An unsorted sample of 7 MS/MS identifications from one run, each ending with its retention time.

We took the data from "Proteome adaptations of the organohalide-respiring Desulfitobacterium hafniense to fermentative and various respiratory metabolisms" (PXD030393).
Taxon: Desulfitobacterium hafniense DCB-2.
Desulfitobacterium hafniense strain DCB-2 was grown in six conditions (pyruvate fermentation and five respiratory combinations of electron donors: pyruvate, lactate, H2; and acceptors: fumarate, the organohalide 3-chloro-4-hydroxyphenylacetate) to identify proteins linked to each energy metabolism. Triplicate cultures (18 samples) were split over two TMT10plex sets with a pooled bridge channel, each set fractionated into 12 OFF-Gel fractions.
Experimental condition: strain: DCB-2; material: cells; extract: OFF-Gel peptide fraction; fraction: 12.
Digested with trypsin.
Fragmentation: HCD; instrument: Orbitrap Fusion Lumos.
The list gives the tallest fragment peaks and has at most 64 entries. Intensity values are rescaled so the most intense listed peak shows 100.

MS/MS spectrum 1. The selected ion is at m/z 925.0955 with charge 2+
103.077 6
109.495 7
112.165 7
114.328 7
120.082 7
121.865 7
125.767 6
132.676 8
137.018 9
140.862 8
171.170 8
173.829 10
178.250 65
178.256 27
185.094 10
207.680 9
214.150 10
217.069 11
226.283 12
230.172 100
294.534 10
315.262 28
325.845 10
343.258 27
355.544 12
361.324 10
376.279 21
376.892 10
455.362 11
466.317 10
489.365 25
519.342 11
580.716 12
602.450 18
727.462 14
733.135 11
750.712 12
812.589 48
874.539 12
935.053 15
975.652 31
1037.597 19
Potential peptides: {"[TMT6plex]-LPSVTFYPIILK[TMT6plex]": 0.99}
Labelled peaks: 376.279: y1; 489.365: y2; 602.450: y3; 812.589: y5; 975.652: y6; 343.258: b1; 727.462: b5; 874.539: b6; 1037.597: b7; 315.262: a1; 120.082: immonium F; 230.172: cleaved tag
Retention time: 123.2 min

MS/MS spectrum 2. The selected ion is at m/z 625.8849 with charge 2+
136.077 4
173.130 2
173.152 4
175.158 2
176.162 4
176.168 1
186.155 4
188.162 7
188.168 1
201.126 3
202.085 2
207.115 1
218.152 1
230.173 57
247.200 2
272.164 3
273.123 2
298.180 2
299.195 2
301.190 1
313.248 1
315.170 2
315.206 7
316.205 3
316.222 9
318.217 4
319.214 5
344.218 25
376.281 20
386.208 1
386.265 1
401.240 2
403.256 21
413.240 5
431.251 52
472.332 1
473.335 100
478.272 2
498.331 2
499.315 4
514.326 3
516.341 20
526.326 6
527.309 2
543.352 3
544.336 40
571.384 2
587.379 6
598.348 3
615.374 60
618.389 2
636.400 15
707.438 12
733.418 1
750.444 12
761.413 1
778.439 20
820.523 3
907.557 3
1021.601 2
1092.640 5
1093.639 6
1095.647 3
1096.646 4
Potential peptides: {"[TMT6plex]-NSIAYPK[TMT6plex]": 0.99}
Labelled peaks: 376.281: y1; 473.335: y2; 636.400: y3; 707.438: y4; 820.523: y5; 907.557: y6; 344.218: b1; 431.251: b2; 544.336: b3; 615.374: b4; 778.439: b5; 618.389: y3-H2O; 413.240: b2-H2O; 526.326: b3-H2O; 527.309: b3-NH3; 598.348: b4-NH3; 761.413: b5-NH3; 316.222: a1; 403.256: a2; 516.341: a3; 587.379: a4; 750.444: a5; 173.130: int(SI-CO); 201.126: int(SI); 272.164: int(SIA); 136.077: immonium Y; 230.173: cleaved tag
Retention time: 66.5 min

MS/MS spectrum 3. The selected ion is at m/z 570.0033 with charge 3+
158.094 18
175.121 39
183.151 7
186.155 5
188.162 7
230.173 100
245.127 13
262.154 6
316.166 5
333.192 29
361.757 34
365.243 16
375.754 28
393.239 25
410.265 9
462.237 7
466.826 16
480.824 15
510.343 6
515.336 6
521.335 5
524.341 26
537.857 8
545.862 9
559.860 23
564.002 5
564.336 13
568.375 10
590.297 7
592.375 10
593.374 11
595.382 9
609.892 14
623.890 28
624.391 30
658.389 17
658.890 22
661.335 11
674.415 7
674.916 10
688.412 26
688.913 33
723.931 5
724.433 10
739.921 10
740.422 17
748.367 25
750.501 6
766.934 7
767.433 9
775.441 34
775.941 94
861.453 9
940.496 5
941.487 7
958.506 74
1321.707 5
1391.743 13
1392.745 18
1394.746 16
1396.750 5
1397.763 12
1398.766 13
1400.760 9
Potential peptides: {"[TMT6plex]-YK[TMT6plex]PLSAQEASR": 0.99}
Labelled peaks: 175.121: y1; 262.154: y2; 333.192: y3; 462.237: y4; 590.297: y5; 661.335: y6; 748.367: y7; 861.453: y8; 958.506: y9; 658.389: y10^2+; 393.239: b1; 750.501: b2; 375.754: b2^2+; 480.824: b4^2+; 524.341: b5^2+; 559.860: b6^2+; 623.890: b7^2+; 688.412: b8^2+; 723.931: b9^2+; 158.094: y1-NH3; 245.127: y2-NH3; 316.166: y3-NH3; 940.496: y9-H2O; 941.487: y9-NH3; 515.336: b5-H2O^2+; 365.243: a1; 564.002: precursor-H2O^3+; 564.336: precursor-NH3^3+; 230.173: cleaved tag; 624.391: b7^2+ iso1; 658.890: y10^2+ iso1; 688.913: b8^2+ iso1
Retention time: 60.1 min

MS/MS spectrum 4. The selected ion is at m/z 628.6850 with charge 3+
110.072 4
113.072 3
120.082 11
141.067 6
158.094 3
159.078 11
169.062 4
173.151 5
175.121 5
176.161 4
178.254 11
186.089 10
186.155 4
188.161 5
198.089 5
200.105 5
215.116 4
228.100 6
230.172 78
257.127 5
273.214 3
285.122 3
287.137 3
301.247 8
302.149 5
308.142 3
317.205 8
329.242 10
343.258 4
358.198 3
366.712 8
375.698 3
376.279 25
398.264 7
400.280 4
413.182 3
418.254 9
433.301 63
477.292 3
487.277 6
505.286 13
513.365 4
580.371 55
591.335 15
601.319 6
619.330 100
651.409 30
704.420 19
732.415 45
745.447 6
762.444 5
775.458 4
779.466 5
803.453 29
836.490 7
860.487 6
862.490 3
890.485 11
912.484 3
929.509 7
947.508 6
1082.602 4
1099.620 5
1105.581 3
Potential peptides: {"[TMT6plex]-STSNLASGTGQAFGK[TMT6plex]": 0.99}
Labelled peaks: 376.279: y1; 433.301: y2; 580.371: y3; 651.409: y4; 779.466: y5; 836.490: y6; 317.205: b1; 418.254: b2; 505.286: b3; 619.330: b4; 732.415: b5; 803.453: b6; 890.485: b7; 947.508: b8; 1105.581: b10; 762.444: y5-NH3; 487.277: b3-H2O; 601.319: b4-H2O; 477.292: a3; 591.335: a4; 704.420: a5; 775.458: a6; 862.490: a7; 141.067: int(AS-H2O); 158.094: int(GQ-CO); 159.078: int(AS); 186.089: int(GQ); 200.105: int(QA); 257.127: int(GQA); 287.137: int(TGQ); 120.082: immonium F; 230.172: cleaved tag
Retention time: 73.2 min

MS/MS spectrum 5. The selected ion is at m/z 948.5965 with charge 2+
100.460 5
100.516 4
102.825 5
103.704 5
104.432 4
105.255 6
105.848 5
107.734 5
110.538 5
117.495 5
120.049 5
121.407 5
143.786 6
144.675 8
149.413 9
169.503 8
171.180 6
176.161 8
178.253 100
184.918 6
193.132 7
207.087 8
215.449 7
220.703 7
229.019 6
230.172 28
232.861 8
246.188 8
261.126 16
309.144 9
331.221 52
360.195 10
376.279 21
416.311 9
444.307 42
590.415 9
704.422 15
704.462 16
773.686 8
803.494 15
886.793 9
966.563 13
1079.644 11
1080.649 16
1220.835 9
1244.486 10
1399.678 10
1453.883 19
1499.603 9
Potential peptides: {"[TMT6plex]-TLPYVYLLNTLK[TMT6plex]": 0.99}
Labelled peaks: 376.279: y1; 590.415: y3; 704.462: y4; 331.221: b1; 444.307: b2; 704.422: b4; 803.494: b5; 966.563: b6; 1079.644: b7; 416.311: a2; 360.195: int(PYV); 230.172: cleaved tag
Retention time: 123.6 min

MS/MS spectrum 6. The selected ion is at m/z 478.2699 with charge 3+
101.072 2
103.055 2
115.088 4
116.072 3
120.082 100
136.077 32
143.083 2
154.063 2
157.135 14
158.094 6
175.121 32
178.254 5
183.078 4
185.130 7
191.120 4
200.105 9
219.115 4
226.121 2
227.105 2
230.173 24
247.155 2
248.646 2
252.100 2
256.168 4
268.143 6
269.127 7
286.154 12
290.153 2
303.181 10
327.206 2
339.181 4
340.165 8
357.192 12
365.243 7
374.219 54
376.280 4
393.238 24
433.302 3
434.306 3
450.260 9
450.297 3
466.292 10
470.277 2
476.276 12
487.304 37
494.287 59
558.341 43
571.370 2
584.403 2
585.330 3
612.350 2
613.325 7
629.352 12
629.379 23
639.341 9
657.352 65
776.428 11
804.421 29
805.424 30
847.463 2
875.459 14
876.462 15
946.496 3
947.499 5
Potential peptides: {"[TMT6plex]-YTYFAAIAQR": 0.99}
Labelled peaks: 175.121: y1; 303.181: y2; 374.219: y3; 487.304: y4; 558.341: y5; 629.379: y6; 393.238: b1; 494.287: b2; 657.352: b3; 804.421: b4; 875.459: b5; 946.496: b6; 158.094: y1-NH3; 286.154: y2-NH3; 357.192: y3-NH3; 470.277: y4-NH3; 612.350: y6-NH3; 476.276: b2-H2O; 639.341: b3-H2O; 365.243: a1; 466.292: a2; 629.352: a3; 776.428: a4; 847.463: a5; 115.088: int(AA-CO); 143.083: int(AA); 157.135: int(AI-CO); 185.130: int(AI); 191.120: int(FA-CO); 200.105: int(AQ); 219.115: int(FA); 256.168: int(AAI); 290.153: int(FAA); 327.206: int(AAIA); 101.072: immonium Q; 120.082: immonium F; 136.077: immonium Y; 230.173: cleaved tag; 805.424: b4 iso1; 876.462: b5 iso1
Retention time: 92.0 min

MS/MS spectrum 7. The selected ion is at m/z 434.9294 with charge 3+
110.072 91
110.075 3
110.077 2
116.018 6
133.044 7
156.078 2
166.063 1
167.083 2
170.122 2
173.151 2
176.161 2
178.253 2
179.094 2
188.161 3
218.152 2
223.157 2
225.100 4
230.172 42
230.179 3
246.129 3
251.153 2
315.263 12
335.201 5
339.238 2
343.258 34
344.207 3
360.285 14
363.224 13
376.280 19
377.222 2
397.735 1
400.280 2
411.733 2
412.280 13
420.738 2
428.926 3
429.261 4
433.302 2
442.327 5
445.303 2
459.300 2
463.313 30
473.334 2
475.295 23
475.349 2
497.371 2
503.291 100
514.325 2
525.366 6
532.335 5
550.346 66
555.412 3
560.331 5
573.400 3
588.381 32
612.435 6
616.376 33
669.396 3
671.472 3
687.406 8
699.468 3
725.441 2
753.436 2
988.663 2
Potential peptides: {"[TMT6plex]-LC[Carbamidomethyl]LHSSK[TMT6plex]": 0.99}
Labelled peaks: 376.280: y1; 463.313: y2; 550.346: y3; 687.406: y4; 344.207: y4^2+; 343.258: b1; 503.291: b2; 616.376: b3; 753.436: b4; 377.222: b4^2+; 420.738: b5^2+; 445.303: y2-H2O; 223.157: y2-H2O^2+; 532.335: y3-H2O; 669.396: y4-H2O; 335.201: y4-H2O^2+; 411.733: b5-H2O^2+; 315.263: a1; 475.295: a2; 588.381: a3; 725.441: a4; 428.926: precursor-H2O^3+; 225.100: int(HS); 251.153: int(LH); 110.072: immonium H; 133.044: immonium C(cam); 230.172: cleaved tag; 429.261: precursor-H2O^3+ iso1
Retention time: 61.5 min